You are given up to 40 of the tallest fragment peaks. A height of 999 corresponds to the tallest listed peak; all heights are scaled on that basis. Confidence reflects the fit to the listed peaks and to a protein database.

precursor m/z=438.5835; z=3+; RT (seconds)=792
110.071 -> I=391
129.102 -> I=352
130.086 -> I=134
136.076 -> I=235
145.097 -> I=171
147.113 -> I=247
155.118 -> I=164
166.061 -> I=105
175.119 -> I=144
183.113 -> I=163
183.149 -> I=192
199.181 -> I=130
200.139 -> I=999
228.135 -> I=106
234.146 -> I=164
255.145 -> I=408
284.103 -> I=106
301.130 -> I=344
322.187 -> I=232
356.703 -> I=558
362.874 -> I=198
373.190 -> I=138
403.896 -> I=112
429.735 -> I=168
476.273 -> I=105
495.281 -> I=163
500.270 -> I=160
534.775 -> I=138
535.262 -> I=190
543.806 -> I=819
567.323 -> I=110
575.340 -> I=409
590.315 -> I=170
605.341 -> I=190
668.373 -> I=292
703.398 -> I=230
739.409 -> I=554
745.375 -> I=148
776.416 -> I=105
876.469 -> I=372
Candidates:
* NLPIHATTYKR, 0.99
Elemental formula: C59H96N18O16
Theoretical neutral mass: 1312.7252 Da
Intensity explained: 47%
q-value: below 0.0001
Ions assigned:
a2	200.139
y9^2	543.806
y6	739.409
H immonium	110.071
y7	876.469
y5	668.373
Y immonium	136.076
IHA internal	322.187
y9^3	362.874
y7-18^2	429.735
y8^2	495.281
y1	175.119
y4	567.323
b2	228.135

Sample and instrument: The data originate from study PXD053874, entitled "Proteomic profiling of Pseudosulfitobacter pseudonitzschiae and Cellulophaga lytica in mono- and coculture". The study covers Cellulophaga lytica and Pseudosulfitobacter pseudonitzschiae. Sample conditions: material: cells from agar colonies; medium: RMAR agar (1.2% agar). Proteolytic enzyme: trypsin. Fragmentation was carried out by HCD, with Orbitrap Exploris 480 as the instrument.